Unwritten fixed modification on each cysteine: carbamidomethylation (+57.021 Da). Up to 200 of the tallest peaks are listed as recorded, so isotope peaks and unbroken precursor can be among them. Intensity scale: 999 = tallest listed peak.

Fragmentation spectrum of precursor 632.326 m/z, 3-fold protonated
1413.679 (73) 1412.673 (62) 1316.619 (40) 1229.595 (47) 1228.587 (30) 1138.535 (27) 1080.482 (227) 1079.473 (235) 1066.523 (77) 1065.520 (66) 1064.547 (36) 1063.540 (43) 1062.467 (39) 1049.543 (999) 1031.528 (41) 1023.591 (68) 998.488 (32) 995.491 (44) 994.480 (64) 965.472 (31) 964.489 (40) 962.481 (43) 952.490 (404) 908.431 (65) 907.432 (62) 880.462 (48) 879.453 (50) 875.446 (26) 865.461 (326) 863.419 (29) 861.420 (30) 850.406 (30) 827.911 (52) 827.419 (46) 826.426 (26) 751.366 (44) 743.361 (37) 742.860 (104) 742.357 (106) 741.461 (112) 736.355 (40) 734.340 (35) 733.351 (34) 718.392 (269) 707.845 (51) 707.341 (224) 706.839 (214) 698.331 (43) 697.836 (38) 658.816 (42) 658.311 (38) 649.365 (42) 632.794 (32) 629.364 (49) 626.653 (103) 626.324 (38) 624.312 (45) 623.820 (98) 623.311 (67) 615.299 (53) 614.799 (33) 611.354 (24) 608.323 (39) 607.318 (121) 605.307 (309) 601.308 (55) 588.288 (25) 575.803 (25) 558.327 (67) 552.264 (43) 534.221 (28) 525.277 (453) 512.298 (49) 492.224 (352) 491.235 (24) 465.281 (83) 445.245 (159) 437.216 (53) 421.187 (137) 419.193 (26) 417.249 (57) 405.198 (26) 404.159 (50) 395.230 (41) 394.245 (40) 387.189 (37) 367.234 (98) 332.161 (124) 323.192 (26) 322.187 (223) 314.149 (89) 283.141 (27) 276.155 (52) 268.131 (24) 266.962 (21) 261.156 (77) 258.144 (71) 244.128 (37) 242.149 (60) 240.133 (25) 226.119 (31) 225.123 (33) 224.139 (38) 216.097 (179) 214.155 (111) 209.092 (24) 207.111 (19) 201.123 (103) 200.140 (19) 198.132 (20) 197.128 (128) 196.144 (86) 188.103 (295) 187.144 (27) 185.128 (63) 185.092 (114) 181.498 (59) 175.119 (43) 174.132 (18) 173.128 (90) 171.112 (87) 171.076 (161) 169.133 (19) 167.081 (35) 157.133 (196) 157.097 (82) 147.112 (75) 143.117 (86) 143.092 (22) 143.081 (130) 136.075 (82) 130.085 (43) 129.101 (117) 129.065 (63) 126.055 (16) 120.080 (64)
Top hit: QLGLAPSYADKQAFEEK - 0.99
Mods: none; Chemical formula: C85H131N21O28; Calculated mass: 1893.9472 Da; Intensity explained: 26%; Bonds covered: 14 of 16; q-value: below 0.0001; Source protein: Calmodulin (TGME49_257680, A0A125YYD4); Protein positions: 107-123; Precursor neutral mass: 1893.956 Da; Order not shown by the fragments: Q1-L2, G3-L4
Fragment matches:
120.080: F immonium
129.101: y1-H2O
130.085: y1-NH3
136.075: Y immonium
147.112: y1
214.155: a2
224.139: b2-H2O
225.123: b2-NH3
242.149: b2
258.144: y2-H2O
276.155: y2
387.189: y3-H2O
394.245: b4-H2O
395.230: b4-NH3
405.198: y3
465.281: b5-H2O
552.264: y4
614.799: y10²⁺
623.311: y5
624.312: y5 13C
626.324: p-H2O³⁺
626.653: p-NH3³⁺
649.365: b7-H2O
658.311: y11²⁺
658.816: y11²⁺ 13C
697.836: y12-H2O²⁺
698.331: y12-NH3²⁺
706.839: y12²⁺
707.341: y12²⁺ 13C
707.845: y12²⁺ 13C2
733.351: y6-H2O
734.340: y6-NH3
742.357: y13²⁺
742.860: y13²⁺ 13C
743.361: y13²⁺ 13C2
751.366: y6
827.419: y15²⁺
875.446: y16-NH3²⁺
879.453: y7
880.462: y7 13C
994.480: y8
995.491: y8 13C
998.488: b10-H2O
1065.520: y9
1066.523: y9 13C
1228.587: y10
1412.673: y12
1413.679: y12 13C

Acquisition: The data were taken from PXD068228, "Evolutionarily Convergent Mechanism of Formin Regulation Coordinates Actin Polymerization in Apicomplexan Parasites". The material is from Toxoplasma gondii ME49. Experimental condition: strain: ME49; extract: in-gel tryptic digest. The proteins underwent trypsin digestion. Measurements were performed with Orbitrap Eclipse as the instrument.